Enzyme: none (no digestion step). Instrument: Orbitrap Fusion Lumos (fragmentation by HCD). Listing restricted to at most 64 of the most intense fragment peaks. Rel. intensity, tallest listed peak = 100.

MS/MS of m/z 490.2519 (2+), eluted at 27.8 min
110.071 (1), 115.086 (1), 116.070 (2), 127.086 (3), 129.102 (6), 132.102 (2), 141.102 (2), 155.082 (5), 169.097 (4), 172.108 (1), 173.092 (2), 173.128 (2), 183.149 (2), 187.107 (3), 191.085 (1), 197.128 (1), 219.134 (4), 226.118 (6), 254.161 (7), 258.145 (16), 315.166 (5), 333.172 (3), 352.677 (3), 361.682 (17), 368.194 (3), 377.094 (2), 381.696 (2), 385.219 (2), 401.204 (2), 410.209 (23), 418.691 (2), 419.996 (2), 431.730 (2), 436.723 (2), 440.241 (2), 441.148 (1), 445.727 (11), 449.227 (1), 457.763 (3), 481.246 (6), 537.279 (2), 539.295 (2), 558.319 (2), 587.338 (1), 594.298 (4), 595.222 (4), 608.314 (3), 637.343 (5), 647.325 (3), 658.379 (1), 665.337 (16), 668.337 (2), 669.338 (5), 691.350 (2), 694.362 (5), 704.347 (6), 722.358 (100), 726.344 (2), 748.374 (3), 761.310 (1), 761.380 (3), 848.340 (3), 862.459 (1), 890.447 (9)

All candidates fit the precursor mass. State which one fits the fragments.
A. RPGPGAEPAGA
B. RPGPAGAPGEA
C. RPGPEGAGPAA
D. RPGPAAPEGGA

C fits best. Matched b and y ion counts: 8 for A, 4 for B, 13 for C and 4 for D.

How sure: 0.99
Labelled peaks: 258.15 [y(3)], 315.17 [y(4)], 726.34 [y(9)], 254.16 [b(2)], 537.28 [b(5)], 594.30 [b(6)], 665.34 [b(7)], 333.17 [b(7)++], 722.36 [b(8)], 361.68 [b(8)++], 410.21 [b(9)++], 890.45 [b(10)], 445.73 [b(10)++], 647.33 [b(7)-H2O], 704.35 [b(8)-H2O], 352.68 [b(8)-H2O++], 401.20 [b(9)-H2O++], 436.72 [b(10)-H2O++], 637.34 [a(7)], 694.36 [a(8)], 481.25 [p-H2O++], 127.09 [int(PG-CO)], 141.10 [int(PA-CO)], 155.08 [int(PG)], 169.10 [int(PA)], 226.12 [int(AGP)]